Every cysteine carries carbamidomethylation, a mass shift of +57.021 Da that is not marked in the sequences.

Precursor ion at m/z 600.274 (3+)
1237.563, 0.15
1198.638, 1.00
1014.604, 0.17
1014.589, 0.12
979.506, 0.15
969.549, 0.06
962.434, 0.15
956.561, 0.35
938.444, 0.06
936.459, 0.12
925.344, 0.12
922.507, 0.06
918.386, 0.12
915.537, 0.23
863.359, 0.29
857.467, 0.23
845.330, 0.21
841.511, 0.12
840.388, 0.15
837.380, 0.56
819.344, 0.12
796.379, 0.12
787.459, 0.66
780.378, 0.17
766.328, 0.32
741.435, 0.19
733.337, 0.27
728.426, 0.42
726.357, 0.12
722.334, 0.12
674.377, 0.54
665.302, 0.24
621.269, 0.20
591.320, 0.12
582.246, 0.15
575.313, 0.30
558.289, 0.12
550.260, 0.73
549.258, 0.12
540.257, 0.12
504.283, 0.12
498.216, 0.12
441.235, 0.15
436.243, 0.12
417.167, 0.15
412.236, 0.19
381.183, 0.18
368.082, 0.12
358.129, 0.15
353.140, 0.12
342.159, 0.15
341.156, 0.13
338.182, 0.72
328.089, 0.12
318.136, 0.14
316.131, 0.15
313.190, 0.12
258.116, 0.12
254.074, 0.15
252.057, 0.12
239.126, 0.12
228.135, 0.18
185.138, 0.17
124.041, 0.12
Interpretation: GM[Oxidation]TEDALEVATDPDYR - fairly high
Molecular formula: C74H115N19O31S
Monoisotopic mass: 1797.7727 Da
Share of listed intensity explained: 22%
Cleavages seen: 5 of 15
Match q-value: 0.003
Neutral mass: 1797.800 Da
Residues the ladder does not order: G1-E8, T11-D12, P13-D14, Y15-R16
What each peak is:
y2	338.182
y4	550.260
y6	766.328
y7	837.380
y8	936.459
b8	863.359
b8-H2O	845.330

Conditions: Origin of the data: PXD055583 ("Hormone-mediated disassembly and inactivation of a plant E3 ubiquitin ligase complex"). Sample source (organism): Arabidopsis thaliana. Samples loaded on concentrator gel, in-gel trypsin digestion (Bruker Proteineer); nanoLC on BEH C18 column, 150 min gradient; TripleTOF 5600, positive ESI, information-dependent acquisition. Digested with trypsin. Acquisition instrument: TripleTOF 5600.